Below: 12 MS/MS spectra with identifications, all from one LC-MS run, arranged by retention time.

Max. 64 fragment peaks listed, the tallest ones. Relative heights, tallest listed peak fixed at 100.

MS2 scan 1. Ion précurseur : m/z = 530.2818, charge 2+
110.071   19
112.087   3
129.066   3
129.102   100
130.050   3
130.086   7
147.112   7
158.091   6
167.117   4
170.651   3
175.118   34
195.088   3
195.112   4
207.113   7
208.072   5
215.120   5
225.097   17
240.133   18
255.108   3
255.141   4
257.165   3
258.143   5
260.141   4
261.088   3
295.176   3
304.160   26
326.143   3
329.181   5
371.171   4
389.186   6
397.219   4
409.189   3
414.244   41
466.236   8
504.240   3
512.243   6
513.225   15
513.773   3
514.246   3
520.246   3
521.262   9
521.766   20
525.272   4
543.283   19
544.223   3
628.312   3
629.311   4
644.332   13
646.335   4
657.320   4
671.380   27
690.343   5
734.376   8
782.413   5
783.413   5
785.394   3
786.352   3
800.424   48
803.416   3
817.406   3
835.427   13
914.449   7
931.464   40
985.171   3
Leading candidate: KMEKEPAAR [0.99]
Mass error: -4.9 ppm | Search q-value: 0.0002 | Species: Homo sapiens
Fragment annotation: 800.424: y7+, 414.244: y4+, 931.464: y8+, 175.118: y1+, 671.380: y6+, 521.766: parent-NH3++, 543.283: y5+, 240.133: internal PAA, 466.236: y8++, 158.091: y1-NH3+, 389.186: b3+, 258.143: internal EK, 782.413: y7-H2O+, 397.219: y4-NH3+, 371.171: b3-H2O+, 525.272: y5-H2O+, 260.141: b2+, 628.312: b5-H2O+, 112.087: R-NH3 immonium, 261.088: internal ME

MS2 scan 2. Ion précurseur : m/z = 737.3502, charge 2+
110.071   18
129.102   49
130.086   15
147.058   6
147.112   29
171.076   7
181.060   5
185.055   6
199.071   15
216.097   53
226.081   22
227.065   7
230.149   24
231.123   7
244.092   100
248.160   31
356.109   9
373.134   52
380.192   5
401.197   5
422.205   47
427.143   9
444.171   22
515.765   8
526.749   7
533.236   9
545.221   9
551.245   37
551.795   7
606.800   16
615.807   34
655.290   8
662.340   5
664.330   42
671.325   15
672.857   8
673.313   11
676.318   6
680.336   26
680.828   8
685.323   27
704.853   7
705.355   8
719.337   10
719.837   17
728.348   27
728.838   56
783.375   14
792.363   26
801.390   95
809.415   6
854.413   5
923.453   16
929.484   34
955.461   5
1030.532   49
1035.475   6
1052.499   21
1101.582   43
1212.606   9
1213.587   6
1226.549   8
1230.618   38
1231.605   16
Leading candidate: NEEATKHLEC[+71.0371]TK [0.90]
Species: Homo sapiens
Fragment annotation: 244.092: b2+, 801.390: y6+, 728.838: parent-NH3++, 216.097: a2+, 373.134: b3+, 1030.532: y8+, 129.102: y1-H2O+, 422.205: y3+, 664.330: y5+, 1230.618: y10+, 551.245: y4+, 615.807: y10++, 929.484: y7+, 248.160: y2+, 147.112: y1+, 728.348: parent-H2O++, 680.336: y11++, 792.363: b7-H2O+, 230.149: y2-H2O+, 226.081: b2-H2O+, 444.171: b4+, 1052.499: b9+, 110.071: H immonium, 923.453: b8+, 606.800: y10-H2O++, 130.086: y1-NH3+, 671.325: y11-H2O++, 783.375: y6-H2O+, 673.313: b6+, 533.236: y4-H2O+, 1212.606: y10-H2O+, 427.143: b4-NH3+, 545.221: b5+, 356.109: b3-NH3+, 515.765: y8++, 1226.549: b10+, 655.290: b11-H2O++, 227.065: b2-NH3+, 526.749: b9++, 1035.475: b9-NH3+, 1213.587: y10-NH3+, 380.192: internal HLE, 401.197: y6++

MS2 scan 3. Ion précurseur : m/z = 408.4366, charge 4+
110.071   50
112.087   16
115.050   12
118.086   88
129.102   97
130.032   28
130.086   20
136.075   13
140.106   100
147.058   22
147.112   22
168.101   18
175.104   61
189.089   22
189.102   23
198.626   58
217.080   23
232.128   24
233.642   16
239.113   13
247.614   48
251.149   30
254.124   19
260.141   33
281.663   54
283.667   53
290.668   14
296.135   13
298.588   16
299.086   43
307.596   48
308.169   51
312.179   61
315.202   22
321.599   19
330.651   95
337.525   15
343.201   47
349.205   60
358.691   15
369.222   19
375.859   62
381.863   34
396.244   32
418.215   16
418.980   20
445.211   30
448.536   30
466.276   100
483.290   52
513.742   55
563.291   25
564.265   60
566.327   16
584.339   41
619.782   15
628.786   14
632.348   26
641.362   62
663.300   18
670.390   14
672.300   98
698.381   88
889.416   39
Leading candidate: C[+71.0371]LSETHGEREPC[+71.0371]K [0.90]
Species: Homo sapiens
Fragment annotation: 672.300: y11++, 129.102: y1-H2O+, 564.265: y9++, 513.742: y8++, 110.071: H immonium, 889.416: y7+, 260.141: a2+, 445.211: y7++, 448.536: y11+++, 147.112: y1+, 147.058: a1+, 130.086: y1-NH3+, 663.300: y11-H2O++, 418.215: y3+, 112.087: R-NH3 immonium, 619.782: y10-H2O++, 628.786: y10++, 296.135: internal THG

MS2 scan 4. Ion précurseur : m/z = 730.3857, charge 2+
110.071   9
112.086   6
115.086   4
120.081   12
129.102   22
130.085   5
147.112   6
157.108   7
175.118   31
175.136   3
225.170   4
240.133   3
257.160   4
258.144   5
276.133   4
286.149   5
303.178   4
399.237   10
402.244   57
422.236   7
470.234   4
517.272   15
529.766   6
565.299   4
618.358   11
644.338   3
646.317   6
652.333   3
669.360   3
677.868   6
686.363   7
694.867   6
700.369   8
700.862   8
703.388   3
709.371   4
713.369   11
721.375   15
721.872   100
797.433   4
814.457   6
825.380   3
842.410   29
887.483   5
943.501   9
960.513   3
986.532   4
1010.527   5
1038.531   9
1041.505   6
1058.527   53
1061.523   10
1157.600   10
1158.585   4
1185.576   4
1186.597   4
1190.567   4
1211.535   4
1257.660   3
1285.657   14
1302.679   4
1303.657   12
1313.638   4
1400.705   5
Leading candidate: RLEC[+71.0371]LKEDVQR [0.90]
Species: Homo sapiens
Fragment annotation: 721.872: parent-NH3++, 402.244: y3+, 1058.527: b8+, 175.118: y1+, 721.375: parent-H2O++, 517.272: y4+, 1285.657: b10+, 1303.657: y10+, 1061.523: y8+, 1157.600: b9+, 399.237: b3+, 943.501: b7+, 157.108: y1-H2O+, 686.363: b5+, 1041.505: b8-NH3+, 112.086: R-NH3 immonium, 814.457: b6+, 529.766: b8++, 646.317: y5+, 286.149: y2-NH3+, 887.483: y7+, 258.144: internal KE, 1190.567: y9+, 303.178: y2+, 797.433: b6-NH3+, 1257.660: a10+, 652.333: y10++, 240.133: internal KE-H2O

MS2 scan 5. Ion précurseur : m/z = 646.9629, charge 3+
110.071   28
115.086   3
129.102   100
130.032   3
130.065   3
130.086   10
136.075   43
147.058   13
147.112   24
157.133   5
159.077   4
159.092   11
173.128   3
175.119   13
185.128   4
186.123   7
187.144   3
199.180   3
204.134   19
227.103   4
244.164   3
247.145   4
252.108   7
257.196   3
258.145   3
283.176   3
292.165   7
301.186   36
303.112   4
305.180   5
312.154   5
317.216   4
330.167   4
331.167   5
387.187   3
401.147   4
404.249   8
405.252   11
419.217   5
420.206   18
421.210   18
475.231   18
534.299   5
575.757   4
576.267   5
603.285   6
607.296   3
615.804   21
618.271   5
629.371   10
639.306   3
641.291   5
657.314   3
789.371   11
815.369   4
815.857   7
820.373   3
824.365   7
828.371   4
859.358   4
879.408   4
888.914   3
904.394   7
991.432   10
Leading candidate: YKKPEC[+71.0371]QSDWQC[+71.0371]PGK [0.90]
Species: Homo sapiens
Fragment annotation: 129.102: y1-H2O+, 136.075: Y immonium, 301.186: y3+, 147.112: y1+, 204.134: y2+, 475.231: y4+, 159.092: W immonium, 789.371: y6+, 130.086: y1-NH3+, 991.432: y8+, 904.394: y7+, 824.365: y13++, 815.857: y13-NH3++, 292.165: b2+, 186.123: y2-H2O+, 603.285: y5+, 641.291: parent-NH3+++, 815.369: y13-H2O++, 575.757: b9++, 401.147: internal PEC[+71.0371], 879.408: y14-H2O++, 283.176: y3-H2O+

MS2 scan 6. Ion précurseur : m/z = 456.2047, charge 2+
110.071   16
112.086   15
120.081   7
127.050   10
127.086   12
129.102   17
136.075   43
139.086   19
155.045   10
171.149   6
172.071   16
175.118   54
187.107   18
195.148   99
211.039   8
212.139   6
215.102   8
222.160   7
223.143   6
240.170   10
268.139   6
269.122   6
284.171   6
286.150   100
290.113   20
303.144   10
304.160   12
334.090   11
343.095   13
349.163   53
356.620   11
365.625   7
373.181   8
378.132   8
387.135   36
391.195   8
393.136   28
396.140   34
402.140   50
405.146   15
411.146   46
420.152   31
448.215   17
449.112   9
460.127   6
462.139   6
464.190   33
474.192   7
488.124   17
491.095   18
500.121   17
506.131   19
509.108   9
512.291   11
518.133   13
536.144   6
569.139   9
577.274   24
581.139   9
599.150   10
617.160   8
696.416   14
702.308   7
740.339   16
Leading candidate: GNYLDC[+71.0371]R [0.90]
Species: Homo sapiens
Fragment annotation: 175.118: y1+, 349.163: y2+, 136.075: Y immonium, 464.190: y3+, 577.274: y4+, 448.215: b4+, 172.071: b2+, 740.339: y5+, 112.086: R-NH3 immonium, 155.045: b2-NH3+, 391.195: internal NYL

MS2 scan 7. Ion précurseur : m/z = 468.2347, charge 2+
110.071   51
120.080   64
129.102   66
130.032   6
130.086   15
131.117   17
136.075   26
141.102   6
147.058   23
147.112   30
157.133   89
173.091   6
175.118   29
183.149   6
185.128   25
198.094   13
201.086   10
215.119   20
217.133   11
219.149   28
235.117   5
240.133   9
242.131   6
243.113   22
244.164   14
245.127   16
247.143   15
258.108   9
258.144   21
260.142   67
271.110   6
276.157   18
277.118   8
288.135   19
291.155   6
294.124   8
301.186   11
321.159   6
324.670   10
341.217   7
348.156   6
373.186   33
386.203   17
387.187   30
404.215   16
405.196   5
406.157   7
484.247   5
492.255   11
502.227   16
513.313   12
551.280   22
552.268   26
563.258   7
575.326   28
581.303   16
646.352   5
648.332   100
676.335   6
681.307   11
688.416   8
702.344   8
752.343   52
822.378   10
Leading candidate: LC[+71.0371]PFQEK [0.90]
Species: Homo sapiens
Fragment annotation: 648.332: y5+, 260.142: a2+, 129.102: y1-H2O+, 120.080: F immonium, 373.186: internal PFQ, 387.187: y3-NH3+, 147.112: y1+, 551.280: y4+, 258.144: y2-H2O+, 288.135: b2+, 276.157: y2+, 386.203: y3-H2O+, 502.227: internal PFQE, 404.215: y3+, 130.086: y1-NH3+, 822.378: y6+, 324.670: y5++

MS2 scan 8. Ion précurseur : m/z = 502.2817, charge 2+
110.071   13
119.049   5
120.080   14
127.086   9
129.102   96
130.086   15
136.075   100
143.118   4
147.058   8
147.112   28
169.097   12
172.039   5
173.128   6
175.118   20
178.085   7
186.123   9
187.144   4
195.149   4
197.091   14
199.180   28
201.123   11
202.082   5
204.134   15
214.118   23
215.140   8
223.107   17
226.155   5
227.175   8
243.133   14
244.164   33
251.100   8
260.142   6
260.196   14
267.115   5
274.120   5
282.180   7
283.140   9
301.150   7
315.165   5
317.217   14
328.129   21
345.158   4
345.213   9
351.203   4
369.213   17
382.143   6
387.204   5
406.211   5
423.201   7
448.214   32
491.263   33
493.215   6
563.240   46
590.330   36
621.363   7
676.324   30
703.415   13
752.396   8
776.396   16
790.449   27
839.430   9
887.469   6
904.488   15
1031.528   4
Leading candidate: VNSLVC[+71.0371]LGK [0.90]
Species: Homo sapiens
Fragment annotation: 129.102: y1-H2O+, 590.330: y5+, 491.263: y4+, 147.112: y1+, 790.449: y7+, 214.118: b2+, 204.134: y2+, 130.086: y1-NH3+, 904.488: y8+, 317.217: y3+, 197.091: b2-NH3+, 703.415: y6+, 283.140: b3-H2O+, 186.123: a2+, 301.150: b3+, 887.469: y8-NH3+, 315.165: internal NSL, 387.204: internal LVC[+71.0371], 345.158: internal C[+71.0371]LG

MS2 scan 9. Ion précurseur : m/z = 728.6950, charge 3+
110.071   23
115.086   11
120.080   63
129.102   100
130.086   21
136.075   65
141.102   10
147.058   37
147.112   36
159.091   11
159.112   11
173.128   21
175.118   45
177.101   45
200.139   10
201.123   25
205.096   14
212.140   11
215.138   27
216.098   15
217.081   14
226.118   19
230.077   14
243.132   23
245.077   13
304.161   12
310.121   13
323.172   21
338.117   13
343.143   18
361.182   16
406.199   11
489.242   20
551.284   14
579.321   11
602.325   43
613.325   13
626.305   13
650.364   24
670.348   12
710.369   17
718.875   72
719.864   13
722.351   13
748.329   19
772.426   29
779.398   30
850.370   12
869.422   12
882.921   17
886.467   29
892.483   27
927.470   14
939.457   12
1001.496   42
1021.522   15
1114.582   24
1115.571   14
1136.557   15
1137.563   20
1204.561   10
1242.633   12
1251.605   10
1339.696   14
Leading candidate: EIYC[+71.0371]PAPPQIDNGIIQGER [0.90]
Species: Homo sapiens
Fragment annotation: 718.875: y13++, 136.075: Y immonium, 175.118: y1+, 602.325: y5+, 1001.496: y9+, 772.426: y7+, 886.467: y8+, 215.138: a2+, 1114.582: y10+, 243.132: b2+, 323.172: internal PPQ, 489.242: y4+, 748.329: b6+, 343.143: internal C[+71.0371]PA, 710.369: y13-NH3++, 361.182: y3+, 551.284: internal PPQID, 1339.696: y12+, 670.348: y12++, 304.161: y2+, 1242.633: y11+, 406.199: b3+

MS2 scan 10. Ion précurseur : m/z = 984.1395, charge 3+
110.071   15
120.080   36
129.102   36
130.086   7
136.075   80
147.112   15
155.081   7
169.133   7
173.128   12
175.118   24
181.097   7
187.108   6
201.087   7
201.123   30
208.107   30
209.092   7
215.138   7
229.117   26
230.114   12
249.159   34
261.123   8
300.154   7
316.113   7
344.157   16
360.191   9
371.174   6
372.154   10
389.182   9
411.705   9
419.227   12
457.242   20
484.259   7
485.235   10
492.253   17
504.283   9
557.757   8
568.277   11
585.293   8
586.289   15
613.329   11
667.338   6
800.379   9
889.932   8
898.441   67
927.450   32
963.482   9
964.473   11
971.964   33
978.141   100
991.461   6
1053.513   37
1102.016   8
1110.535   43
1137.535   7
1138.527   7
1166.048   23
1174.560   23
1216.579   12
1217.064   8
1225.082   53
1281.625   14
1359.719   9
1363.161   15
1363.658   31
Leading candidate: QPYITQNYFPVGTVVEYEC[+71.0371]RPGYR [0.90]
Species: Homo sapiens
Fragment annotation: 978.141: parent-H2O+++, 136.075: Y immonium, 898.441: y15++, 1225.082: y20++, 1110.535: y18++, 1053.513: y17++, 120.080: F immonium, 971.964: y16++, 1363.658: y22++ isotope, 208.107: b2-H2O+, 201.123: internal TV, 229.117: internal VE, 175.118: y1+, 1166.048: y19-NH3++, 1174.560: y19++, 457.242: internal ITQN, 492.253: y4+, 344.157: internal TQN, 586.289: b5-NH3+, 1363.161: y22++, 1281.625: y21++, 1216.579: y20-NH3++, 230.114: internal TQ, 173.128: internal TV-CO, 485.235: b4-NH3+, 372.154: b3-NH3+, 411.705: y6++, 389.182: b3+, 800.379: y13++, 557.757: y8++, 1102.016: y18-NH3++, 889.932: y15-NH3++, 261.123: internal PY, 215.138: internal IT, 155.081: internal PG, 484.259: b4-H2O+, 209.092: b2-NH3+, 1138.527: b9-NH3+, 1137.535: b9-H2O+, 991.461: b8-NH3+, 371.174: b3-H2O+

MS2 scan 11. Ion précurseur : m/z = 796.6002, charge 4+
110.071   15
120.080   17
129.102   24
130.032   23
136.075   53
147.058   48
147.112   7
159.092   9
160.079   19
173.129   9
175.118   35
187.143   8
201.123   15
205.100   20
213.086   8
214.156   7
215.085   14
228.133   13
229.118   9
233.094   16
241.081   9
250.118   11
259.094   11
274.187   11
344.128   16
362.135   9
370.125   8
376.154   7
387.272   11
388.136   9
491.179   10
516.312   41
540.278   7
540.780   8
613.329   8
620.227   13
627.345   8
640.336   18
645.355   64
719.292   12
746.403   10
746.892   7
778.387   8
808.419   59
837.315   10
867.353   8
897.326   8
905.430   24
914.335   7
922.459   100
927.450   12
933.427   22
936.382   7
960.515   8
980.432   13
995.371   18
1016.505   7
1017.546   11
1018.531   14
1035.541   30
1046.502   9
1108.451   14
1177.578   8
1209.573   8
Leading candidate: MTEEEVEM[+15.9949]LVAGHEDSNGC[+71.0371]INYEELVR [0.90]
Species: Homo sapiens
Fragment annotation: 922.459: y7+, 645.355: y5+, 808.419: y6+, 136.075: Y immonium, 516.312: y4+, 175.118: y1+, 1035.541: y8+, 905.430: y7-NH3+, 205.100: a2+, 995.371: b8+, 233.094: b2+, 344.128: b3-H2O+, 201.123: internal EV-CO, 110.071: H immonium, 1018.531: y8-NH3+, 215.085: b2-H2O+, 1108.451: b9+, 980.432: y17-NH3++, 228.133: internal IN, 620.227: b5+, 719.292: b6+, 387.272: y3+, 274.187: y2+, 259.094: internal EE, 1017.546: y8-H2O+, 491.179: b4+, 362.135: b3+, 241.081: internal EE-H2O, 388.136: internal EEE, 229.118: internal EV, 627.345: y5-H2O+, 370.125: internal EEE-H2O, 376.154: internal VEM[+15.9949]

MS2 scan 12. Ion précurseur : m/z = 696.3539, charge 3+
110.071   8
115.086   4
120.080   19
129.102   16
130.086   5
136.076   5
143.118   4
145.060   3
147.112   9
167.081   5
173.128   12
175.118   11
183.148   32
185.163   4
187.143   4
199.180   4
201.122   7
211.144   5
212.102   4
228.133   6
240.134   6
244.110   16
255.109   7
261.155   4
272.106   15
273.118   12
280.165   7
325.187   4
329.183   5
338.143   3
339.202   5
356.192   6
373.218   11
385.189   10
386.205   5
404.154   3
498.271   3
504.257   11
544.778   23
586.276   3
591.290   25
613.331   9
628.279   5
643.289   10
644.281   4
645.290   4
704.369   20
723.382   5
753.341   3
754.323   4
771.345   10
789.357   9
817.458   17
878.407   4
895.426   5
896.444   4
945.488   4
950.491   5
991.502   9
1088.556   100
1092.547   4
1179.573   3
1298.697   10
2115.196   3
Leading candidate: GSQMGTVQPIPC[+71.0371]LLSMPTR [0.90]
Species: Homo sapiens
Fragment annotation: 1088.556: y9+, 183.148: internal PI-CO, 591.290: y5+, 544.778: y9++, 704.369: y6+, 817.458: y7+, 244.110: internal PC[+71.0371]-CO, 272.106: internal PC[+71.0371], 273.118: b3+, 173.128: internal TV-CO, 373.218: y3+, 504.257: y4+, 175.118: y1+, 1298.697: y11+, 385.189: internal IPC[+71.0371], 771.345: b8-H2O+, 643.289: b7-H2O+, 789.357: b8+, 991.502: y8+, 255.109: b3-H2O+, 201.122: internal TV, 228.133: internal VQ, 356.192: y3-NH3+, 211.144: internal PI, 329.183: internal TVQ, 339.202: internal QPI, 386.205: internal GTVQ, 325.187: internal VQP, 498.271: internal IPC[+71.0371]L, 404.154: b4+, 145.060: b2+

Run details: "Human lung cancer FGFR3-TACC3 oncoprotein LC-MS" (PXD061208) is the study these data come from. The sample comes from Homo sapiens. The study looks for interaction partners that may mediate oncogenesis driven by the FGFR3-TACC3 fusion in lung cancer. FLAG immunoprecipitates from A549 cells expressing FGFR3 or one of two FGFR3-TACC3 fusion variants (FTS, FTL) were analysed by label-free quantitative proteomics. Proteolysis: trypsin. The instrument in this experiment was Orbitrap Exploris 480; ions were fragmented by HCD.